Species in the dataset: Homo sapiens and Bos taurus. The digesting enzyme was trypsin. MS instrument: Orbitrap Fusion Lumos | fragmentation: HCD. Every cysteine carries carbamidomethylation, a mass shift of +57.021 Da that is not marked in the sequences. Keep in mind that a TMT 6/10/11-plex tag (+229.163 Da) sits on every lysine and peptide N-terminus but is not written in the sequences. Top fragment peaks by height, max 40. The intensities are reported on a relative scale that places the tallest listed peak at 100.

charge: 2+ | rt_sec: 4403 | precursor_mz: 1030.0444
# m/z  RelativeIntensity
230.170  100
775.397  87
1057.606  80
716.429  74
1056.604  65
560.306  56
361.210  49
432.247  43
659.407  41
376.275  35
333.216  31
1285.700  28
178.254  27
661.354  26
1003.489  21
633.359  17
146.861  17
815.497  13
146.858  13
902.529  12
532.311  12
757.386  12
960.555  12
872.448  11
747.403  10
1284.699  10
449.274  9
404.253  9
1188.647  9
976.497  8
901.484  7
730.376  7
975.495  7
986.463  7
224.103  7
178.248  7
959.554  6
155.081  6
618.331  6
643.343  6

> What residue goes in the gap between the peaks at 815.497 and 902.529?
A residue mass of 87.032, that of serine (S), matches the observed gap of 87.032.

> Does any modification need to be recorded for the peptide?
No, none.

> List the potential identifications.
- MAQTNPMPGSVGPWK (confidence 0.99)

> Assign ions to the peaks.
155.081 internal PG
230.170 whole tag
333.216 a1
361.210 b1
376.275 y1
404.253 a2
432.247 b2
532.311 a3
560.306 b3
633.359 a4
643.343 b4-H2O
659.407 y3
661.354 b4
716.429 y4
747.403 a5
757.386 b5-H2O
775.397 b5
815.497 y5
872.448 b6
902.529 y6
959.554 y7
975.495 a7
976.497 a7 isotope
986.463 b7-NH3
1003.489 b7
1056.604 y8
1057.606 y8 isotope
1284.699 y10

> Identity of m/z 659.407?
At m/z 659.407 the ion is y3, which denotes the last 3 residues (PWK), charge 1+.

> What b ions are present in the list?
b1, b2, b3, b4, b5, b6 and b7.

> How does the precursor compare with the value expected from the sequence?
Theory gives m/z 1030.0471; the error is then -2.6 ppm.